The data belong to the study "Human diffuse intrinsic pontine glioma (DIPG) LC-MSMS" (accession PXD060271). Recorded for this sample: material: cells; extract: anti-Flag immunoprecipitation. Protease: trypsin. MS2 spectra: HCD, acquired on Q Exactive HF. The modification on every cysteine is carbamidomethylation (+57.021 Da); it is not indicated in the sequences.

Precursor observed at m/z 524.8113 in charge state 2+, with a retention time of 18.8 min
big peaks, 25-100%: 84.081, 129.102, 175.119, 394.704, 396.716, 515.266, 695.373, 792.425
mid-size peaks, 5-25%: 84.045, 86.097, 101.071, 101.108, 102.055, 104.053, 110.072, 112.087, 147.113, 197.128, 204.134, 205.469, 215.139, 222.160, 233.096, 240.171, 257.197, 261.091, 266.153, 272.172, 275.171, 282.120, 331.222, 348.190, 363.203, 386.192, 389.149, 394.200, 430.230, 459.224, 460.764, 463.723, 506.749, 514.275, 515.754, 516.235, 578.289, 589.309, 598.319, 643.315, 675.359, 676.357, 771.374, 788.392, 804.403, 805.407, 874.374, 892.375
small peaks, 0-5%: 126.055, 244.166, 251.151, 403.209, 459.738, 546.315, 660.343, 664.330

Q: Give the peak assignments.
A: 147.113 y_1; 204.134 y_2; 430.230 y_4; 598.319 y_6; 695.373 y_7; 348.190 y_7²⁺; 792.425 y_8; 396.716 y_8²⁺; 460.764 y_9²⁺; 257.197 b_2; 129.102 y_1-H2O; 240.171 b_2-NH3; 101.108 a_1; 363.203 int. PPPA; 84.045 immonium E-H2O; 84.081 immonium K-NH3; 102.055 immonium E

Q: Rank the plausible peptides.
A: KKPPPAPEGK
Reliability: secure

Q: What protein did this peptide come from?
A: La-related protein 1 (LARP1, Q6PKG0), residues 27 to 36.

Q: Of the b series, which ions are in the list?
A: b2.

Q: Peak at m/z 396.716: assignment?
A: The signal at m/z 396.716 is annotated y_8²⁺: the last 8 residues (PPPAPEGK), charge 2+.

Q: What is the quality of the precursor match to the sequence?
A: Calc. m/z 524.8111, error +0.3 ppm.